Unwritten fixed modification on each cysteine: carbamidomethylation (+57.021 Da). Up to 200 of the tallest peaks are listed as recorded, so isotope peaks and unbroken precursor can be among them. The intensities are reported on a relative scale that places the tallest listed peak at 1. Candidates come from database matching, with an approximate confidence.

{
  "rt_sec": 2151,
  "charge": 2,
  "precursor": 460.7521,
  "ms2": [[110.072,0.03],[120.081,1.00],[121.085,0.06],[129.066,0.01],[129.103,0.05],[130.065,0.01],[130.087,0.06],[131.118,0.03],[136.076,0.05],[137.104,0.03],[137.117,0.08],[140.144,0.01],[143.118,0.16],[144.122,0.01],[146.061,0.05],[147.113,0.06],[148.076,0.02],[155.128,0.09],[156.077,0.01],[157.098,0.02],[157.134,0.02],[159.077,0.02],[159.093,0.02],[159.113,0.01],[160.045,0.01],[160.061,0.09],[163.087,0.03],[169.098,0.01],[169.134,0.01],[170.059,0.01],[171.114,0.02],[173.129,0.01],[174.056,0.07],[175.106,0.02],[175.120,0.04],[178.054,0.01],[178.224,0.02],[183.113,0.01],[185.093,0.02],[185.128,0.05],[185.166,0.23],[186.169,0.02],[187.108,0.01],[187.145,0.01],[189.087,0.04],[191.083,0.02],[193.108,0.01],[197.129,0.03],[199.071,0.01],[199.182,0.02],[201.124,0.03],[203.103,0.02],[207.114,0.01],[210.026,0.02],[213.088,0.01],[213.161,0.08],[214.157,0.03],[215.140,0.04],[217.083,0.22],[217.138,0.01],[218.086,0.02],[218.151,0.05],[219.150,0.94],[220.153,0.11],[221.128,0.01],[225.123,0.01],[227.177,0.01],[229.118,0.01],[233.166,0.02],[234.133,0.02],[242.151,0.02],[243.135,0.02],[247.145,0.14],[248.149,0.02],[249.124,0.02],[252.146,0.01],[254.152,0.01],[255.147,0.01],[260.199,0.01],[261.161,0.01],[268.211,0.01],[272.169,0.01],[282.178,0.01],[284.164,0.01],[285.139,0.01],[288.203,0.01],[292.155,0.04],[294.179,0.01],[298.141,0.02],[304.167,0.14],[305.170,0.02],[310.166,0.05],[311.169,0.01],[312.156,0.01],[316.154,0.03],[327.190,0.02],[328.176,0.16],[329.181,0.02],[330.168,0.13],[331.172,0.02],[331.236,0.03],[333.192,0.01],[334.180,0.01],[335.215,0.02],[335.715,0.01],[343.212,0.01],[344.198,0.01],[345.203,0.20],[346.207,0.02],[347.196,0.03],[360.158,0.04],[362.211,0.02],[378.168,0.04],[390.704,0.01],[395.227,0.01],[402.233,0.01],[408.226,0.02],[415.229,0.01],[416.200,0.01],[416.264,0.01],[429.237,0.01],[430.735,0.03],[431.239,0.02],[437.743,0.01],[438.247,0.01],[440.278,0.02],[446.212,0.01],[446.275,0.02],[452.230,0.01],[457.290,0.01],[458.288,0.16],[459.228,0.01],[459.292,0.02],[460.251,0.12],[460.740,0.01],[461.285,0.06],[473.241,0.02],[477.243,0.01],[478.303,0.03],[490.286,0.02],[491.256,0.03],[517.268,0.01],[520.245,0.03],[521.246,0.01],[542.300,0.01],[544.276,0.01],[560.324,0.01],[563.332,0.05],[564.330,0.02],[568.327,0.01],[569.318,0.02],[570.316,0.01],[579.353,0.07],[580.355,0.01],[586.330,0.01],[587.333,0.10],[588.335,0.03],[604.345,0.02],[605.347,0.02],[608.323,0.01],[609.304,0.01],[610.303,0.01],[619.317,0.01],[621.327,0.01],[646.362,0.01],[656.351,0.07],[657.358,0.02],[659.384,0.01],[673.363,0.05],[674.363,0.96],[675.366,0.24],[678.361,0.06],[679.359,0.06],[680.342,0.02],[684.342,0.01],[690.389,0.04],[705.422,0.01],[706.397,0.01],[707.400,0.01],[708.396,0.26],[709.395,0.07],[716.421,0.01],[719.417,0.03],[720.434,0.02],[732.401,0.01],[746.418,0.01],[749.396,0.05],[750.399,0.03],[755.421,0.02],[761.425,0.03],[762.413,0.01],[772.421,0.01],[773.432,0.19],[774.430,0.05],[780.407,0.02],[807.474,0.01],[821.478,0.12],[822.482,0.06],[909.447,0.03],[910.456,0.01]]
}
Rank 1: unknown
Observed mass: 919.490 Da

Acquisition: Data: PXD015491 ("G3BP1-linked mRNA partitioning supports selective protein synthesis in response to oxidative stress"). The biological source of the sample is Homo sapiens. Recorded for this sample: strain: PC-3; material: cells; extract: streptavidin pull-down of APEX-biotinylated proteins; silac mix: light empty-vector APEX control and heavy APEX-G3BP1. Proteolytic enzyme: trypsin. Fragmentation by HCD; spectra measured on Orbitrap Fusion Lumos.